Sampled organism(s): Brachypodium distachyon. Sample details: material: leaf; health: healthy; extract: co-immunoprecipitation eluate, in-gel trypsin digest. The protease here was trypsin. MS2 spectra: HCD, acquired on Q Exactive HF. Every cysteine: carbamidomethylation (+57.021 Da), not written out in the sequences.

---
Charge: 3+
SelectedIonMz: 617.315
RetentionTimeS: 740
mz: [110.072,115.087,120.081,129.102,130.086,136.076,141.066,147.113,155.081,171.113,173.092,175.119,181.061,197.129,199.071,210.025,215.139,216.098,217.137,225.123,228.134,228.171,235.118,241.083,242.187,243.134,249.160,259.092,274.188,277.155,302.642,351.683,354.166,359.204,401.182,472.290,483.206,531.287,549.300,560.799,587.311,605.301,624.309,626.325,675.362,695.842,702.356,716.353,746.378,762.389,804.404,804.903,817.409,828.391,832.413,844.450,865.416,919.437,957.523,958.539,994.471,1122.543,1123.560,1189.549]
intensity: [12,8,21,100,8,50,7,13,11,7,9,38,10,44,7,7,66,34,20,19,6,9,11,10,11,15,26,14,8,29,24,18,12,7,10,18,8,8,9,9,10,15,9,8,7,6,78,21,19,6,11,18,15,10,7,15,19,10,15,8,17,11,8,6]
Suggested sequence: ELEEVKKEYPD(-18.01)AYVR [0.75]
Ion assignments: 702.356 [y6] | 215.139 [a2] | 136.076 [imm Y] | 175.119 [y1] | 865.416 [y7] | 225.123 [b2-H2O] | 804.903 [y13²⁺ M+1] | 351.683 [y6²⁺] | 994.471 [y8] | 605.301 [y5] | 243.134 [b2] | 354.166 [b3-H2O] | 804.404 [y13²⁺] | 1122.543 [y9] | 549.300 [internal KKEY] | 483.206 [b4-H2O] | 274.188 [y2] | 675.362 [y11²⁺]